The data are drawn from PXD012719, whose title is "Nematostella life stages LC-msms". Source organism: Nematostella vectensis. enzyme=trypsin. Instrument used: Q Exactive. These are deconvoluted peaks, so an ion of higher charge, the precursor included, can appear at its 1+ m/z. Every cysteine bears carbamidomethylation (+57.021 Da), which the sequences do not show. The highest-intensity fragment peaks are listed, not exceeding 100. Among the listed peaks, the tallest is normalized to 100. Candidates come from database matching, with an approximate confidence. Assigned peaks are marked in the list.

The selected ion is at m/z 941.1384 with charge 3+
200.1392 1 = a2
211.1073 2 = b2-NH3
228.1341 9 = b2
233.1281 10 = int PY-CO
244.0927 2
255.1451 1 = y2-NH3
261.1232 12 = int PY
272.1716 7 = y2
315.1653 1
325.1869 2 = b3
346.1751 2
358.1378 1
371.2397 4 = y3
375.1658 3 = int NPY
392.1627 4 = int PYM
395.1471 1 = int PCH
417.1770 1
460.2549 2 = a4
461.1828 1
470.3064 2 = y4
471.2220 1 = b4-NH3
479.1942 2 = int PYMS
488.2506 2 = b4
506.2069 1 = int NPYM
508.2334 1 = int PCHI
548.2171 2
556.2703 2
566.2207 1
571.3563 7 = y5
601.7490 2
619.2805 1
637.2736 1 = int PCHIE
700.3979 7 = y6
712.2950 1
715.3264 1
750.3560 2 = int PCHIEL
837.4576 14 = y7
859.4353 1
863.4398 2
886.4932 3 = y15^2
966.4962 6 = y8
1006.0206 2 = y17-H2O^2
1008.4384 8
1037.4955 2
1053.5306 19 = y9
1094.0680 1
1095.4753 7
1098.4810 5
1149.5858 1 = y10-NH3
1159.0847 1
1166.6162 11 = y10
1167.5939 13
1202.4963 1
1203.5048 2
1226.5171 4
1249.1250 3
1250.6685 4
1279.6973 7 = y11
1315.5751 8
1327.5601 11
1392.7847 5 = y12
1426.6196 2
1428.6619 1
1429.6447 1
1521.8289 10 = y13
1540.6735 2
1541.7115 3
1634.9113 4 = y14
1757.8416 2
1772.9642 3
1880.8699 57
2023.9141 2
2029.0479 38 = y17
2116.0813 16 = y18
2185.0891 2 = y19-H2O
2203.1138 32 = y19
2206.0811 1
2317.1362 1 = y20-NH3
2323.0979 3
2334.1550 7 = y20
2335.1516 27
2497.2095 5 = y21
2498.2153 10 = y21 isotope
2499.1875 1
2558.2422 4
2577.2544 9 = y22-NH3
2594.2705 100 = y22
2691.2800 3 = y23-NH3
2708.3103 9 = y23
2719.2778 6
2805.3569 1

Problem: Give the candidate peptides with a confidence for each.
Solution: INPYMSSPCHIELILSEHETVVPR [confident, 99%]

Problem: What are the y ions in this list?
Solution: y2, y3, y4, y5, y6, y7, y8, y9, y10, y11, y12, y13, y14, y15, y17, y18, y19, y20, y21, y22 and y23.